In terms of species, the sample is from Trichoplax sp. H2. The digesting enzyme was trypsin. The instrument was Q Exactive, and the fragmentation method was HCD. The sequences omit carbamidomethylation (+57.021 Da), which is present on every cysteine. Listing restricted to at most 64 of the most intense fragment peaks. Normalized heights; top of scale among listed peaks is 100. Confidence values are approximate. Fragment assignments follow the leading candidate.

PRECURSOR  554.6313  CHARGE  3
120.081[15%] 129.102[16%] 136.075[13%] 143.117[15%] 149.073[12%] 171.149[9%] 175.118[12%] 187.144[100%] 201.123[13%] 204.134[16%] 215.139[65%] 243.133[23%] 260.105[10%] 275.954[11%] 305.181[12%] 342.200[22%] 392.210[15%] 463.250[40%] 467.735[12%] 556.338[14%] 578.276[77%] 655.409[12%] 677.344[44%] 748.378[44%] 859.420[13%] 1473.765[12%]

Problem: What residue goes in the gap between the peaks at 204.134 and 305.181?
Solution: The gap equals 101.047 and corresponds to threonine (T), which has a residue mass of 101.048.

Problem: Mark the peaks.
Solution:
y2 +GK	204.134
y3 +T	305.181
y4 +S	392.210
y5 +A	463.250
y6 +D	578.276
y7 +V	677.344
y8 +A	748.378
b2 +TL	215.139
b5 +IEV	556.338
b6 +V	655.409
y1-H2O	129.102
y9-NH3	859.420
a2	187.144
IE internal	243.133
MQ internal	260.105
IEV internal	342.200

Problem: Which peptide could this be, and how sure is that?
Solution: {"TLIEVVMQAVDASTGK": "99%"}

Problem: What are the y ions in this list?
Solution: y2, y3, y4, y5, y6, y7 and y8.

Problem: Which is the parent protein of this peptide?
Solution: BIG2 domain-containing protein (TRIADDRAFT_51962, B3RLC9, Trichoplax adhaerens), residues 1125 to 1140.

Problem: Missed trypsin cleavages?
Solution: There are none.